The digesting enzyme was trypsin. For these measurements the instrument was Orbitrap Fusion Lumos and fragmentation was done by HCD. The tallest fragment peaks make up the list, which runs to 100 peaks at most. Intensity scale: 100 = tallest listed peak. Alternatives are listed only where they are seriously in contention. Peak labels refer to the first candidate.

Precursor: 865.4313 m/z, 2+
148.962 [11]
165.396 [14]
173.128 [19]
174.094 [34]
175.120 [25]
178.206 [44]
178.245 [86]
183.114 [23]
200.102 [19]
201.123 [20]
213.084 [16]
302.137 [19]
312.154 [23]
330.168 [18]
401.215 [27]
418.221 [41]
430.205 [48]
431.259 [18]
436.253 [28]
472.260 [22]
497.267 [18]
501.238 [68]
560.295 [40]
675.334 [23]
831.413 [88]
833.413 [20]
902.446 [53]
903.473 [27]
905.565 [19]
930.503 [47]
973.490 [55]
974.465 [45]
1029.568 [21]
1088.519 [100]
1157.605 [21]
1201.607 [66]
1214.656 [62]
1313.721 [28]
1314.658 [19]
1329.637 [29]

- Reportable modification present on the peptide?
  The answer is no.

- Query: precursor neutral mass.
  1728.848 Da, which is the difference m/z − 1.00728 multiplied by 2.

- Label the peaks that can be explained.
  175.12,y(1)
560.30,y(4)
675.33,y(5)
831.41,y(7)
902.45,y(8)
973.49,y(9)
1088.52,y(10)
1201.61,y(11)
1329.64,y(12)
201.12,b(2)
330.17,b(3)
183.11,b(2)-18
312.15,b(3)-18
173.13,a(2)
200.10,AQ internal
302.14,TEA internal

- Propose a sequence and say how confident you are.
  VTEAQLDAAGVDQAWR
Match probability: 99%

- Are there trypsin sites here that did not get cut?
  No missed sites.

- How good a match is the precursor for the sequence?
  Calc. m/z 865.4288, error +2.9 ppm.

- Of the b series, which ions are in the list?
  b2 and b3.

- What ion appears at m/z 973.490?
  The peak at m/z 973.490 is the ion y(9), which here means the last 9 residues (AAGVDQAWR), charge 1+.